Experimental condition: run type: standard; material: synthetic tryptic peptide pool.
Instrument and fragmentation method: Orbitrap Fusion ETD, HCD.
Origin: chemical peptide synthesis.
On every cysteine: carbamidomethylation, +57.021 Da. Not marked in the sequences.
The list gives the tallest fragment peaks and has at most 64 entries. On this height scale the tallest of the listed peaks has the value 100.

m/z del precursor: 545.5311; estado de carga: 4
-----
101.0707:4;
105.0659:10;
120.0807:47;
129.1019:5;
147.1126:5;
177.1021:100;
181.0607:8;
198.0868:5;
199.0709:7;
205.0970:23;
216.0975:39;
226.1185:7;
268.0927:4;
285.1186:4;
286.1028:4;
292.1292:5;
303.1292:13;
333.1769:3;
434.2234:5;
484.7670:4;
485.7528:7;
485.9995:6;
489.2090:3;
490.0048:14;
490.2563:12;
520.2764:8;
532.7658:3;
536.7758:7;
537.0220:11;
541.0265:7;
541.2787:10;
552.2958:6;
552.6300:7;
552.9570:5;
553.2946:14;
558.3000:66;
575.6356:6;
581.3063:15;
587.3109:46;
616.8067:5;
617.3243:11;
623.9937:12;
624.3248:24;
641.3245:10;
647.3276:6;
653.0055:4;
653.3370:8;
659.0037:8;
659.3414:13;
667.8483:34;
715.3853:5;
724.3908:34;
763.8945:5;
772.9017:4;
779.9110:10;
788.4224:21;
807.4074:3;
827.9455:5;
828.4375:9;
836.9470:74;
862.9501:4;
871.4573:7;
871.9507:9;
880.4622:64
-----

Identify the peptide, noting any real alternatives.
GFSQSPQLTQHQRIHTGEK
Confidence: high

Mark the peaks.
Q immonium	101.0707
F immonium	120.0807
y1-H2O	129.1019
y1	147.1126
a2	177.1021
internal SQ-H2O	198.0868
b2	205.0970
internal SQ	216.0975
internal PQ	226.1185
internal SQS-H2O	285.1186
b3	292.1292
internal SQS	303.1292
y3	333.1769
y4	434.2234
y8++	484.7670
b5-H2O	489.2090
parent-H2O++++	541.0265
parent-NH3++++	541.2787
y9++	553.2946
y14+++	558.3000
y15+++	587.3109
y10++	617.3243
y17+++	659.0037
y11-NH3++	659.3414
y11++	667.8483
y12-H2O++	715.3853
y12++	724.3908
y13-NH3++	779.9110
y13++	788.4224
y14-H2O++	827.9455
y14-NH3++	828.4375
y14++	836.9470
y15-H2O++	871.4573
y15-NH3++	871.9507
y15++	880.4622